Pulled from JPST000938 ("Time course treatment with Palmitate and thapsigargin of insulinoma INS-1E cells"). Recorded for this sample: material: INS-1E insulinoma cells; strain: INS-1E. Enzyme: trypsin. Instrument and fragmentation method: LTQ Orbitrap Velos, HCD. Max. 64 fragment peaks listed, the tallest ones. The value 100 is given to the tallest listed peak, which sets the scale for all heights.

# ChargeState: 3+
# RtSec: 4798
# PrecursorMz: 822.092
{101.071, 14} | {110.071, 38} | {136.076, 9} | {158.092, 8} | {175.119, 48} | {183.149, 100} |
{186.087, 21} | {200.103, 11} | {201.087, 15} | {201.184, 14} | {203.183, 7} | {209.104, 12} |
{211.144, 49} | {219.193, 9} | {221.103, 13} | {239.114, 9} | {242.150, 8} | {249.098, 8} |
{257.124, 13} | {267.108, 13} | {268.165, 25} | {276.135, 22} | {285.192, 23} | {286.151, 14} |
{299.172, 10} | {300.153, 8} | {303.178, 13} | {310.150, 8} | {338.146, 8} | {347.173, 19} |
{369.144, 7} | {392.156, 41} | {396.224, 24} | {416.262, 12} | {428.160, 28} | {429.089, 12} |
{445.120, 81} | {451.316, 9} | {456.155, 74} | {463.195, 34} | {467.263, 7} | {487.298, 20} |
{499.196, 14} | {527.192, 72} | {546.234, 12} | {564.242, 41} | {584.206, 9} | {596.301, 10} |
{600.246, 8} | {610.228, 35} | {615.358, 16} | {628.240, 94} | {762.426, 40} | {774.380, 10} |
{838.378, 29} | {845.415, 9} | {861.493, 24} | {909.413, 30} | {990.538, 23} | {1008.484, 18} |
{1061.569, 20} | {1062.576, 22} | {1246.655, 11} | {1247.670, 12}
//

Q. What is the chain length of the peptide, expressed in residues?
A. Its length is 22 residues.

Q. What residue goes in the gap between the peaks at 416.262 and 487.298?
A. The spacing of 71.036 matches alanine (A), whose residue mass is 71.037.

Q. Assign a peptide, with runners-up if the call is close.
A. [Acetyl]-M[Oxidation]EHATPLAVPLGQAEVFQALQR [confident, 99%]

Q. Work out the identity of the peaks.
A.
ion	m/z
y1	175.119
y2	303.178
y3	416.262
y4	487.298
y5	615.358
y6	762.426
y7	861.493
y8	990.538
y9	1061.569
y11	1246.655
b3	456.155
b4	527.192
b5	628.240
b7	838.378
b8	909.413
b9	1008.484
y1-NH3	158.092
y2-NH3	286.151
b3-CH4SO	392.156
b4-CH4SO	463.195
b5-CH4SO	564.242
b5-H2O	610.228
b7-CH4SO	774.380
b8-CH4SO	845.415
a3	428.160
a4	499.196
a5	600.246
int PL-CO	183.149
int GQ	186.087
int QA	200.103
int AE	201.087
int HA	209.104
int PL	211.144
int EH-CO	239.114
int LQ	242.150
int EH-H2O	249.098
int GQA	257.124
int EH	267.108
int AVP	268.165
int FQ	276.135
int LGQ	299.172
int AEV	300.153
int HAT	310.150
int EHA	338.146
int FQA	347.173
int PLGQ	396.224
int PLGQA	467.263
int PLGQAE	596.301
imm Q	101.071
imm H	110.071
y9 13C	1062.576
y11 13C	1247.670

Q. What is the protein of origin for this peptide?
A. THO complex subunit 6 homolog (Thoc6, Q6AY87, Rattus norvegicus), residues 1 to 22 (shared; other genes: 1).

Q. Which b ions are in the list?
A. b3, b4, b5, b7, b8 and b9.